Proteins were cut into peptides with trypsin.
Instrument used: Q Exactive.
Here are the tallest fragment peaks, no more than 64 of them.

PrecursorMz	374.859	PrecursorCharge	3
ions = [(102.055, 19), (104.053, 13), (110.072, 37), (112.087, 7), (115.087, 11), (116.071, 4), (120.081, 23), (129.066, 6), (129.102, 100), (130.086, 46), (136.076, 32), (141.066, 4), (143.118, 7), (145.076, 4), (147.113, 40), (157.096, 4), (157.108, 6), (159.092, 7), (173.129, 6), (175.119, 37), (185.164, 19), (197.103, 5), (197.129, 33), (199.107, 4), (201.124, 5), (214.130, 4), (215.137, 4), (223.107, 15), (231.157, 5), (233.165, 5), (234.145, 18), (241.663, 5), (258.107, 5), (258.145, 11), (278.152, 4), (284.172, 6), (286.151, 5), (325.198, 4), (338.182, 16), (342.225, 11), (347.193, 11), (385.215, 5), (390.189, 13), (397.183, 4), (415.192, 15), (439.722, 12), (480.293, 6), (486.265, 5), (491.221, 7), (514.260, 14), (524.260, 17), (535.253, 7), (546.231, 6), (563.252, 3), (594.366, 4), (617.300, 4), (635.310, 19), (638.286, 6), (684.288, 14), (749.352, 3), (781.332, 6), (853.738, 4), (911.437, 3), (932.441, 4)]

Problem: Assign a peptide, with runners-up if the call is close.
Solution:
  RGKPC[+57.0215]WYR (prob. 99%)

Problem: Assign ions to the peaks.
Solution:
* 175.119 = y_1
* 136.076 = imm Y
* 524.260 = y_3
* 338.182 = y_2
* 684.288 = y_4
* 342.225 = b_3
* 112.087 = imm R-17
* 159.092 = imm W
* 157.108 = y_1-18
* 197.103 = b_2-17
* 214.130 = b_2
* 325.198 = b_3-17

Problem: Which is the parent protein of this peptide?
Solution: Farnesyl pyrophosphate synthase (fpp, Q92250), residues 105 to 112.

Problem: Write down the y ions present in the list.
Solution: y1, y2, y3 and y4.